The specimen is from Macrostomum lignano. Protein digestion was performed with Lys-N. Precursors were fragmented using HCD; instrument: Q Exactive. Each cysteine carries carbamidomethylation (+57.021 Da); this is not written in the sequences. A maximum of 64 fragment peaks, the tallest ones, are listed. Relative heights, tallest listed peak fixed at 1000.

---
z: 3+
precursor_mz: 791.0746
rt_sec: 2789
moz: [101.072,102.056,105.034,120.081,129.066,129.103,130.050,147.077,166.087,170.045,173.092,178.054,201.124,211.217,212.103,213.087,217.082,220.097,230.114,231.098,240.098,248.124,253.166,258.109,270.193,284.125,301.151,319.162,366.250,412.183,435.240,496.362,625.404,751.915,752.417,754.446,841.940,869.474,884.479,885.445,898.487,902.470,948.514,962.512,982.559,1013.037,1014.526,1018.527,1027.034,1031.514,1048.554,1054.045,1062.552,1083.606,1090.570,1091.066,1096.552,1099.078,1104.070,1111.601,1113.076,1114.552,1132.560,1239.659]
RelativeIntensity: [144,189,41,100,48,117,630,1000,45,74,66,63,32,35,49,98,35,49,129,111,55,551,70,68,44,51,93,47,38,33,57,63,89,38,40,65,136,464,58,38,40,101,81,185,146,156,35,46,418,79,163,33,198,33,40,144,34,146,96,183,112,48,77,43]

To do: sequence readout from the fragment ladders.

Converting the precursor at m/z 791.0746 (3+) to neutral mass gives 2370.202 Da.

y ions in order from the C-terminus, measured from water plus a proton (19.018):
y1 147.077: +128.059 = Q
y2 248.124: +101.047 = T
y3 319.162: +71.038 = A
y(n) 902.470: +583.308 = a gap that this step does not resolve
y(n) 1031.514: +129.044 = E
y(n) 1132.560: +101.046 = T
From the end of the y ladder to the whole peptide (MH+): 1238.65 = a gap that this step does not resolve

b-ion ladder, read starting at the N-terminus, from a single proton (1.007):
b2 270.193: +269.186 = a mass that would fit L/I + R
b4 496.362: +226.169 = maybe L/I + L/I
b5 625.404: +129.042 = E
b6 754.446: +129.042 = E
b7 869.474: +115.028 = D
b8 982.559: +113.085 = L/I
b9 1111.601: +129.042 = E
b10 1239.659: +128.058 = Q

Sequence with mass gaps: (269.186 Da)(226.169 Da)EEDLEQTE(583.308 Da)ATQ. I and L are not distinguished.

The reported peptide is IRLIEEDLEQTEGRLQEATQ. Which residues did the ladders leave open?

- IR: calculated 269.185, observed 269.186
- LI: calculated 226.168, observed 226.169
- GRLQE: calculated 583.308, observed 583.308
Peptide mass: 2370.203 Da (calculated).

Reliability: 99%
Identified fragments:
m/z 101.072: immonium Q
m/z 102.056: immonium E
m/z 129.066: y1-H2O
m/z 130.050: y1-NH3
m/z 147.077: y1
m/z 173.092: internal AT
m/z 230.114: y2-H2O
m/z 231.098: y2-NH3
m/z 240.098: internal EQ-H2O
m/z 248.124: y2
m/z 253.166: b2-NH3
m/z 258.109: internal EQ
m/z 270.193: b2
m/z 301.151: y3-H2O
m/z 319.162: y3
m/z 366.250: b3-NH3
m/z 435.240: b7++
m/z 496.362: b4
m/z 625.404: b5
m/z 754.446: b6
m/z 841.940: b14++
m/z 869.474: b7
m/z 885.445: y8-NH3
m/z 898.487: b15++
m/z 902.470: y8
m/z 962.512: b16++
m/z 982.559: b8
m/z 1018.527: b17-NH3++
m/z 1027.034: b17++
m/z 1031.514: y9
m/z 1054.045: b18-NH3++
m/z 1062.552: b18++
m/z 1083.606: a9
m/z 1104.070: b19-H2O++
m/z 1111.601: b9
m/z 1113.076: b19++
m/z 1114.552: y10-H2O
m/z 1132.560: y10
m/z 1239.659: b10